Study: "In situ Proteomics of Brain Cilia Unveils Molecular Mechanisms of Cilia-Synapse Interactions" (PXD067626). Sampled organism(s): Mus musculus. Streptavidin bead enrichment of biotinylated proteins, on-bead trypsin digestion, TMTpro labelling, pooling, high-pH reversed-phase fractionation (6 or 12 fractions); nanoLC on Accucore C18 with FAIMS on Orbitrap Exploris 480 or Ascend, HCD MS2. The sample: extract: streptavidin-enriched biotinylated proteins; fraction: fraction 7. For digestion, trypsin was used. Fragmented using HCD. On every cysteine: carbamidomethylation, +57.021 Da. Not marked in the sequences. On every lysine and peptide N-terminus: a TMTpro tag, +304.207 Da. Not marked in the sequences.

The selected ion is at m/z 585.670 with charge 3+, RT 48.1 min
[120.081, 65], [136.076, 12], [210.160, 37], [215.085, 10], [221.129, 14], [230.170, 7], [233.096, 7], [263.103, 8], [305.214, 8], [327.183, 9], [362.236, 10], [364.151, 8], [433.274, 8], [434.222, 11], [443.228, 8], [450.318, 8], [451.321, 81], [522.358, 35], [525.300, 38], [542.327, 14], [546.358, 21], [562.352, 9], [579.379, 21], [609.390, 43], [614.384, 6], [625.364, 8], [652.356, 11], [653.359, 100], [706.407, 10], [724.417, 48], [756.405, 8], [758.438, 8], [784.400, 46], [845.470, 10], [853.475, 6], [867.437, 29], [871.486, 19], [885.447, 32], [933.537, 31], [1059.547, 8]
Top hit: QLPDSMTVQK [99%]
Chemical formula: C64[13C]14H133N15[15N]4O23S
Share of listed intensity explained: 31%
Bond coverage: 6 of 9
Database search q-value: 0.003
Protein match: Tubulin-specific chaperone E (Tbce, Q8CIV8)
Protein positions: 461-470
Order not shown by the fragments: P3-D4, M6-V8
Identified fragments: intact tag 305.214 | b(1) 433.274 | y(1) 451.321 | b(2) 546.358 | y(2)-NH3 562.352 | y(2) 579.379 | y(9)-NH3++ 653.359 | b(4) 758.438 | b(5) 845.470 | b(7)-H2O 1059.547